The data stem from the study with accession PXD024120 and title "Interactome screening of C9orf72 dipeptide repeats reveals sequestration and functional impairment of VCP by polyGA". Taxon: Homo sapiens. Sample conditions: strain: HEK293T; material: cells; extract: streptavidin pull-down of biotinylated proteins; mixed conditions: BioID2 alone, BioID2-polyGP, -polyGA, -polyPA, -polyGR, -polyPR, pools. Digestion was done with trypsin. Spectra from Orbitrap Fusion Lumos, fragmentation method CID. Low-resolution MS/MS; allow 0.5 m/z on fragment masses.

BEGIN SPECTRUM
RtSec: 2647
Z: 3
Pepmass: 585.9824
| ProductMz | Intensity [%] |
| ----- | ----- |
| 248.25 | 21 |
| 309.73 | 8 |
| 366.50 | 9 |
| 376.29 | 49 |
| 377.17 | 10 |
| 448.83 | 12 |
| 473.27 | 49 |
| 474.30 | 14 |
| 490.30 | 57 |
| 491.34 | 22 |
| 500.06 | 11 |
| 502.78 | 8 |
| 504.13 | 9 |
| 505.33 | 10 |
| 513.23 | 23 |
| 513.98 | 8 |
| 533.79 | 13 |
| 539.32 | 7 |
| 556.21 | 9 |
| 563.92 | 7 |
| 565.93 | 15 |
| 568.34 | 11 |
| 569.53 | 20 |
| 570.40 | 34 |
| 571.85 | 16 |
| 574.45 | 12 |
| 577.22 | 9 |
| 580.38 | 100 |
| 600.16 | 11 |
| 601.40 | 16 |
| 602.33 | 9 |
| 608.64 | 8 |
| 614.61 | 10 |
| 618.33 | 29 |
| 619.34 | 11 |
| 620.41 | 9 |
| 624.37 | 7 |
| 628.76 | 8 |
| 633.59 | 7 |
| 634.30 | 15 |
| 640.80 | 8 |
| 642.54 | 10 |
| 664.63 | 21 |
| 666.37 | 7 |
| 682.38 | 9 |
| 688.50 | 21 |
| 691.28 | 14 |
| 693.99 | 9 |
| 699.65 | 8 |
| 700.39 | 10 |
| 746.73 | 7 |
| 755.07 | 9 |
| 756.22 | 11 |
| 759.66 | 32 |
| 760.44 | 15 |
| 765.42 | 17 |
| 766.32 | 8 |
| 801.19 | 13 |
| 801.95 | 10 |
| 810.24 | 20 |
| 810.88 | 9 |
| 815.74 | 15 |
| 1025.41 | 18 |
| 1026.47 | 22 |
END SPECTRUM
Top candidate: HGLETQVMELQNK[TMT6plex] (confident, 99%)
Modifications: a TMT 6/10/11-plex tag on K13
Elemental formula: C72[13C]4H127N20[15N]O24S
Monoisotopic mass: 1754.9188 Da
Precursor error: +3.7 ppm
Backbone bonds with an ion: 8 of 12
Source protein: Cingulin (CGN, Q9P2M7)
Position in protein: 439-451
Organism: Homo sapiens
Order not fixed by the main ion series: G2-Q6
Fragment ions: 309.73: y3++, 376.29: y1, 377.17: y1 isotope, 448.83: b8++, 473.27: y2-NH3, 474.30: y2-NH3 isotope, 490.30: y2, 491.34: y2 isotope, 513.23: b9++, 618.33: y3, 619.34: y3 isotope, 634.30: b11++, 666.37: b6, 691.28: b12++, 765.42: b7, 766.32: b7 isotope, 810.24: y12++, 1025.41: b9